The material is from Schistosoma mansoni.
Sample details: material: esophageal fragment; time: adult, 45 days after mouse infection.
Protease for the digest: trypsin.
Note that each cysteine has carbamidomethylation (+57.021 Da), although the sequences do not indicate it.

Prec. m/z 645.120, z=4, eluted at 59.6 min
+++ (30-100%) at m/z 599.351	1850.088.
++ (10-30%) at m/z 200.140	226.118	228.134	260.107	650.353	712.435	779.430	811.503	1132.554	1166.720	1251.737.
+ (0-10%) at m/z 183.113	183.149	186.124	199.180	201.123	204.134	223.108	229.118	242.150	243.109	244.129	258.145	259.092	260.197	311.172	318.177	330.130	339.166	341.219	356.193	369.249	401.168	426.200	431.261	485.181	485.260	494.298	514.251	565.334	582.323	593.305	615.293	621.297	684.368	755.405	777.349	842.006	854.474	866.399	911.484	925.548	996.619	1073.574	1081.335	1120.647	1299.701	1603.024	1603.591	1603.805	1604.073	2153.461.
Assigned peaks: 204.134 -> y2 +GK | 318.177 -> y3 +N | 431.261 -> y4 +L | 599.351 -> y6 +PA | 712.435 -> y7 +I | 811.503 -> y8 +V | 996.619 -> y10 +GK | 1166.720 -> y12 +AV | 1850.088 -> y20 | 925.548 -> y20^2 | 260.107 -> b3 +GAM | 615.293 -> b6 +QNI | 186.124 -> y2-H2O | 582.323 -> y6-NH3 | 485.181 -> b5-NH3 | 200.140 -> internal-AK | 228.134 -> internal-NI | 243.109 -> internal-QN | 341.219 -> internal-NII | 356.193 -> internal-QNI
Proposed peptide: GAMQNIIPASTGAAKAVGKVIPALNGK (0.90)
Elemental formula: C113H197N33O33S | Monoisotopic mass: 2576.4472 Da | Intensity explained: 54% | Bonds covered: 11 of 26 | Neutral mass: 2576.451 Da